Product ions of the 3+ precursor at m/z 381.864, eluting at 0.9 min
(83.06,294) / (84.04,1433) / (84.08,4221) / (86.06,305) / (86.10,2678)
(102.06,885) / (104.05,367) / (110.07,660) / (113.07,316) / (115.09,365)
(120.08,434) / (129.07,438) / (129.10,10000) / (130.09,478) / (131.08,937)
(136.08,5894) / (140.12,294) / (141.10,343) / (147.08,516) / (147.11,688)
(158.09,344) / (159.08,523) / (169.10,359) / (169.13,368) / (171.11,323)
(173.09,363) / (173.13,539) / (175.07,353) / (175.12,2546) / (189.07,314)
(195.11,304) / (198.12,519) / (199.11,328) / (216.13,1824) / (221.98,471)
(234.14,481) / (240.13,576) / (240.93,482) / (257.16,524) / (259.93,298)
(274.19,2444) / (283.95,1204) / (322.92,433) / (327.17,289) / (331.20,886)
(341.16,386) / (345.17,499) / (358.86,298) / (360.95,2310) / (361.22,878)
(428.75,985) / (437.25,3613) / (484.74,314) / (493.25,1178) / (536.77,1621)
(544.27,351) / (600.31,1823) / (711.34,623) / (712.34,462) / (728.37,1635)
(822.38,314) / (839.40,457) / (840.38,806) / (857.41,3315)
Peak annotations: 175.12 y1 +R, 274.19 y2 +V, 437.25 y3 +Y, 600.31 y4 +Y, 728.37 y5 +Q, 857.41 y6 +E, 493.25 y7 2+ +K, 536.77 y8 2+ +S, 159.08 b2 +AS, 544.27 b5 +KEQ, 158.09 y1-NH3, 257.16 y2-NH3, 711.34 y5-NH3, 839.40 y6-H2O, 840.38 y6-NH3, 484.74 y7-NH3 2+, 131.08 a2, 198.12 int(SK-H2O), 216.13 int(SK), 327.17 int(SKE-H2O), 345.17 int(SKE), 84.04 imm E-H2O, 84.08 imm K-NH3, 102.06 imm E, 136.08 imm Y
ID: ASKEQYYVR (confidence 0.99)
Modifications: none | Chemical formula: C51H78N14O16 | Matched intensity: 55% | Bonds covered: 8 of 8 | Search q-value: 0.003 | Source protein: Protein bicaudal D homolog 2 (BICD2, Q8TD16) | Residues: 108-116 | Observed mass: 1142.570 Da | Residues the ladder does not order: none

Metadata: Species of origin: Homo sapiens. Conditions of this sample: material: kidney tumour tissue; clinical group: renal cell carcinoma; extract: HLA class I immunopeptides (W6/32 immunoprecipitation); fraction: 10. Sample preparation did not include digestion with a protease. Instrument: Q Exactive HF.